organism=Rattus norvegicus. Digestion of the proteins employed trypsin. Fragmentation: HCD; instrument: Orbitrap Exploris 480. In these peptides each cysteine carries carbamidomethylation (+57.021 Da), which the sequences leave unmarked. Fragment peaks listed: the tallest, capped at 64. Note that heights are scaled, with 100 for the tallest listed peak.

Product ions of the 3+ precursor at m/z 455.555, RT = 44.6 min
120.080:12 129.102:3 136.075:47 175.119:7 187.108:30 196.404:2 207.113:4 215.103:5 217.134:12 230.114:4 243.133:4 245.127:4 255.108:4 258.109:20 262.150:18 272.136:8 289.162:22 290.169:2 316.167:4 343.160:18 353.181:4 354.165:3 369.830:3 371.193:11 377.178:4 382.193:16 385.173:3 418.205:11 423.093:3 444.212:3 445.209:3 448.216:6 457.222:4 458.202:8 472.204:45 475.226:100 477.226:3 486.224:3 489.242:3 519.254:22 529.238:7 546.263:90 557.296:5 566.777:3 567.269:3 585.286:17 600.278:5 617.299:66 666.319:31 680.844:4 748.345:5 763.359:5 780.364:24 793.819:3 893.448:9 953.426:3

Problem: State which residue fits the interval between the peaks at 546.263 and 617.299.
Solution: They sit 71.036 apart, and that matches alanine (A) (residue mass 71.037).

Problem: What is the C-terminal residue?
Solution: Residue: arginine (R).

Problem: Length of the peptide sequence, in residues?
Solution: It has 12 residues.

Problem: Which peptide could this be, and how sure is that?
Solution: DVQELYAAGENR
Confidence: very strong
Next best: nothing close

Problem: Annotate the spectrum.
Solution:
y1: 175.12
y2: 289.16
y3: 418.21
y4: 475.23
y5: 546.26
y6: 617.30
y7: 780.36
y8: 893.45
b2: 215.10
b3: 343.16
b4: 472.20
b5: 585.29
b6: 748.35
y2-17: 272.14
y4-17: 458.20
y5-17: 529.24
y6-17: 600.28
y10-18(2+): 566.78
a2: 187.11
a4: 444.21
a5: 557.30
internal-QE-28: 230.11
internal-EL: 243.13
internal-QE: 258.11
internal-QEL-18: 353.18
internal-QEL: 371.19
imm(Y): 136.08

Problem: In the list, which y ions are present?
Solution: y1, y2, y3, y4, y5, y6, y7 and y8.

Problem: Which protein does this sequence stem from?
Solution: Annexin (Anxa11, F7FLB7), residues 461 to 472 (other genes whose proteins hold it: 1).